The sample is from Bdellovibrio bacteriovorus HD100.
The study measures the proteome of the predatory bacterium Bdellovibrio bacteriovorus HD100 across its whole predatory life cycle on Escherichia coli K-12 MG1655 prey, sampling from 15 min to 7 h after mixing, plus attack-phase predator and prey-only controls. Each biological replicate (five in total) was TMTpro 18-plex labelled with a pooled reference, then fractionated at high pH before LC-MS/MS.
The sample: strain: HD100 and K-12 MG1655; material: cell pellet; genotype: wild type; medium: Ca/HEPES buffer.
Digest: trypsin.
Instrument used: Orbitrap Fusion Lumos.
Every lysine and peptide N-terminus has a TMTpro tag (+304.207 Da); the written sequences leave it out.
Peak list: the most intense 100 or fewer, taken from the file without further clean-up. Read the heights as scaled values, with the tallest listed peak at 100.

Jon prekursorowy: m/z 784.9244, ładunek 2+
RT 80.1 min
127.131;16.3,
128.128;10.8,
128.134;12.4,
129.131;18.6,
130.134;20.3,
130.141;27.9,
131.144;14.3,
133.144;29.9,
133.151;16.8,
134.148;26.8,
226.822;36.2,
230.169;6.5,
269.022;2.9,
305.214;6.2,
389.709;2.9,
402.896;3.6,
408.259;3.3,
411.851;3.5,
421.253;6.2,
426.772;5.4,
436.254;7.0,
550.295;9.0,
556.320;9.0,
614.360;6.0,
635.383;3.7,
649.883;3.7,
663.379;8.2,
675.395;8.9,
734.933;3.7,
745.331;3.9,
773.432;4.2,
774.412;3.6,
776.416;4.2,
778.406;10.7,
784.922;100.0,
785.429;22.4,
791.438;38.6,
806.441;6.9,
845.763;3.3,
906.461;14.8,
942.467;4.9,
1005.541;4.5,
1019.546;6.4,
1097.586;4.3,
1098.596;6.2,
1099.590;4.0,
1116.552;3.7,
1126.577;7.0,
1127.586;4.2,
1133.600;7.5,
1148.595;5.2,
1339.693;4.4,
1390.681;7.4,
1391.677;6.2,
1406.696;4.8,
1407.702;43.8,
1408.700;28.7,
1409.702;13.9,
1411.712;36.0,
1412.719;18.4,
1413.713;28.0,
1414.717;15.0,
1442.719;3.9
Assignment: MNLDQLEFVR
Chance of being right: 99%
Precursor error: -0.7 ppm
Share of listed intensity explained: 57%
Cleavages seen: 7 of 9
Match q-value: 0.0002
Protein: Transcriptional regulator, LysR family (yfeR, Q6MHM5)
Taxon: Bdellovibrio bacteriovorus
Order taken from the database: F8-R10
Ion assignments: y_3 +FVR at 421.25, y_6 +QLE at 791.44, y_9 +NLD at 1133.60, b_1 +M at 436.25, b_2 +N at 550.30, b_3 +L at 663.38, b_4 +D at 778.41, b_5 +Q at 906.46, b_6 +L at 1019.55, b_7 +E at 1148.60, y_6-H2O at 773.43, y_6-NH3 at 774.41, y_9-NH3 at 1116.55, a_1 at 408.26, a_3 at 635.38, parent-NH3++ at 776.42, parent++ at 784.92, cleaved tag at 305.21, reporter ion at 127.13, reporter ion at 128.13, reporter ion at 128.13, reporter ion at 129.13, reporter ion at 130.13, reporter ion at 130.14, reporter ion at 131.14, reporter ion at 133.14, reporter ion at 133.15, reporter ion at 134.15, parent++ 13C at 785.43